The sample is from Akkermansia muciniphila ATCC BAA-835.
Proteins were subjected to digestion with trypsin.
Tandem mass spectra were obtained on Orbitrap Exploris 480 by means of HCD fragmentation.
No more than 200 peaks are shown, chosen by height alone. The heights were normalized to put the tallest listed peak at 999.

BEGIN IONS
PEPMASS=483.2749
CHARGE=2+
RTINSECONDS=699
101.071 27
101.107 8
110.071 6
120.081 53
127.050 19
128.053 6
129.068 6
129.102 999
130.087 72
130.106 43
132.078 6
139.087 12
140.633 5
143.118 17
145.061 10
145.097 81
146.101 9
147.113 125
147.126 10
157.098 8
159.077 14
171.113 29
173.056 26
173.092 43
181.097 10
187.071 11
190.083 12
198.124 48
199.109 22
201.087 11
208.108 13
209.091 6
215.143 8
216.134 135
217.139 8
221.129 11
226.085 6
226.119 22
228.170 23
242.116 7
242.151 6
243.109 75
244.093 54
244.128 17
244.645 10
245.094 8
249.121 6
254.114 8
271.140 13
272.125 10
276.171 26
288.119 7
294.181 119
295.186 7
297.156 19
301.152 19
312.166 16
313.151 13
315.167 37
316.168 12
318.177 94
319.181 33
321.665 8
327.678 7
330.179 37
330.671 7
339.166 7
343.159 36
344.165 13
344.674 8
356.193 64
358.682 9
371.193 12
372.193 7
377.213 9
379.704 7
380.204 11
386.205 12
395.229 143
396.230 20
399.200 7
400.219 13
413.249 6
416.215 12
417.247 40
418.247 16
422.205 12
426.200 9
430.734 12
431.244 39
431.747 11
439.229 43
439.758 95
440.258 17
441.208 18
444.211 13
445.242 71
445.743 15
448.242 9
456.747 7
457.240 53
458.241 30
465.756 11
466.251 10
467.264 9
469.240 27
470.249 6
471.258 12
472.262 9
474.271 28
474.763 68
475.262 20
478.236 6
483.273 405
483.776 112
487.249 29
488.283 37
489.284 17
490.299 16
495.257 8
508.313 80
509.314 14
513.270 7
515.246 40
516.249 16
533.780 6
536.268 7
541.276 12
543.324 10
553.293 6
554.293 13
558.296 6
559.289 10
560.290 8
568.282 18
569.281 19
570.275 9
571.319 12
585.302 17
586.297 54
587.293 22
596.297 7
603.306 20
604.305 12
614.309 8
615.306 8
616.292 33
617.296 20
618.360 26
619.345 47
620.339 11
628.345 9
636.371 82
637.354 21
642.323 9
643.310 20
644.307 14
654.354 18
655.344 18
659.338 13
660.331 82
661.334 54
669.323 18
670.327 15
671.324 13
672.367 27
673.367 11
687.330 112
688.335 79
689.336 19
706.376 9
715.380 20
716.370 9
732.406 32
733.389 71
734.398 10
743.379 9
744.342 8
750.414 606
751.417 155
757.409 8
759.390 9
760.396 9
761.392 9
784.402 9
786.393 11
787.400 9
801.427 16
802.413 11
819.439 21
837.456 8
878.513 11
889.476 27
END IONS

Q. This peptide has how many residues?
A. Peptide length = 8 residues.

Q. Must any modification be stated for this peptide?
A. The answer is no.

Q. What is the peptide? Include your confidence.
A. SKNQLTFK
Reliability: almost certain, 99%

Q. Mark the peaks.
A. 101.071 is imm Q | 101.107 is imm K | 120.081 is imm F | 129.102 is y1-H2O | 130.087 is y1-NH3 | 130.106 is y1-H2O isotope | 147.113 is y1 | 198.124 is b2-H2O | 199.109 is b2-NH3 | 216.134 is b2 | 217.139 is b2 isotope | 221.129 is internal TF-CO | 242.151 is internal QL | 243.109 is internal NQ | 249.121 is internal TF | 276.171 is y2-H2O | 294.181 is y2 | 295.186 is y2 isotope | 312.166 is b3-H2O | 313.151 is b3-NH3 | 327.678 is b6-H2O++ | 330.179 is b3 | 356.193 is internal NQL | 395.229 is y3 | 396.230 is y3 isotope | 431.244 is y7-NH3++ | 431.747 is y7-NH3++ isotope | 439.758 is y7++ | 440.258 is y7++ isotope | 441.208 is b4-NH3 | 457.240 is internal NQLT | 458.241 is internal NQLT isotope | 474.271 is parent-H2O++ | 474.763 is parent-NH3++ | 475.262 is parent-NH3++ isotope | 483.273 is parent++ | 483.776 is parent++ isotope | 490.299 is y4-H2O | 508.313 is y4 | 509.314 is y4 isotope | 543.324 is a5 | 554.293 is b5-NH3 | 571.319 is b5 | 618.360 is y5-H2O | 619.345 is y5-NH3 | 636.371 is y5 | 654.354 is b6-H2O | 655.344 is b6-NH3 | 672.367 is b6 | 673.367 is b6 isotope | 732.406 is y6-H2O | 733.389 is y6-NH3 | 734.398 is y6-NH3 isotope | 750.414 is y6 | 751.417 is y6 isotope | 801.427 is b7-H2O | 802.413 is b7-NH3 | 819.439 is b7 | 878.513 is y7

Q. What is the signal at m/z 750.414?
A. Peak m/z 750.414 -> y6: the last 6 residues (NQLTFK), charge 1+.

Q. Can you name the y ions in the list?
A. y1, y2, y3, y4, y5, y6 and y7.

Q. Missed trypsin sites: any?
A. Missed sites: 1, after K2.